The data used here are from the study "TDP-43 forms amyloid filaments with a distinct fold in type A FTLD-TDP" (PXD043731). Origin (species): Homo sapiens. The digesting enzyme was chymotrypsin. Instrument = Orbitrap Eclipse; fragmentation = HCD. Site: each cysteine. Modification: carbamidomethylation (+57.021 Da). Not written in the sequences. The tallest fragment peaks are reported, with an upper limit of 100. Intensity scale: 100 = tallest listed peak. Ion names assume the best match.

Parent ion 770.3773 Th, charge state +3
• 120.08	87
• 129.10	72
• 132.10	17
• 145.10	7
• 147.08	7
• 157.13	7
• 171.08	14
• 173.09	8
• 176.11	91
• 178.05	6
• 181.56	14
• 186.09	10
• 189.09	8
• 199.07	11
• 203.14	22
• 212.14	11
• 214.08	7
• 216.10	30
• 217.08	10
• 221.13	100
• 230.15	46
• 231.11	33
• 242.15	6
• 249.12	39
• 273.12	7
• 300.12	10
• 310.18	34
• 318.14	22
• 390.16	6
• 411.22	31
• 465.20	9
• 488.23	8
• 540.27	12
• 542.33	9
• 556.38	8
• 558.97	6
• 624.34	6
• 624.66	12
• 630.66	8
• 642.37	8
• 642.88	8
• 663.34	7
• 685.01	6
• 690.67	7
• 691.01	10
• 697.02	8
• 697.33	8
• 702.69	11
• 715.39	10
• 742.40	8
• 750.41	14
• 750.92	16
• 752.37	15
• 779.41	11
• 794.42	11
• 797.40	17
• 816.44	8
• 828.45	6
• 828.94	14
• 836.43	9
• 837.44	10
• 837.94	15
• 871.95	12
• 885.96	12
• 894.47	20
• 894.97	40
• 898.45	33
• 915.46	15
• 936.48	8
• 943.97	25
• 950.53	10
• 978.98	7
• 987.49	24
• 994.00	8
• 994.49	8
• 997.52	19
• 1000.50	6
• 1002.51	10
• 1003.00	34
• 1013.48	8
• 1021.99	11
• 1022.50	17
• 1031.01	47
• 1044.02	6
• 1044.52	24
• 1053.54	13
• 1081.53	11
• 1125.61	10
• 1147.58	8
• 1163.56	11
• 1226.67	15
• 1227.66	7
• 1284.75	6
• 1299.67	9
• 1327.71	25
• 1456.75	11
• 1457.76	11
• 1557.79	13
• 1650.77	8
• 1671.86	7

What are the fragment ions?
310.18 [y2 +KY]; 411.22 [y3 +T]; 540.27 [y4 +E]; 797.40 [y7 +GSL]; 898.45 [y8 +T]; 997.52 [y9 +V]; 1125.61 [y10 +K]; 1226.67 [y11 +T]; 1327.71 [y12 +T]; 1456.75 [y13 +E]; 1557.79 [y14 +T]; 779.41 [y14(2+)]; 1671.86 [y15 +N]; 836.43 [y15(2+)]; 871.95 [y16(2+) +A]; 915.46 [y17(2+) +S]; 943.97 [y18(2+) +G]; 987.49 [y19(2+) +S]; 1031.01 [y20(2+) +S]; 1081.53 [y21(2+) +T]; 249.12 [b2 +FT]; 147.08 [y2-NH3(2+)]; 978.98 [y19-NH3(2+)]; 1021.99 [y20-H2O(2+)]; 231.11 [b2-H2O]; 318.14 [b3-H2O]; 697.33 [b14-H2O(2+)]; 221.13 [a2]; 171.08 [TS-H2O internal]; 189.09 [TS internal]; 212.14 [TK-H2O internal]; 216.10 [NT internal]; 230.15 [TK internal]; 273.12 [SAN internal]; 120.08 [immonium F]; 1022.50 [y20-H2O(2+)+i]; 1457.76 [y13+i]

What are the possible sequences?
{"FTSSGSANTETTKVTGSLETKY": "very strong"}

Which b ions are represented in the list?
b2.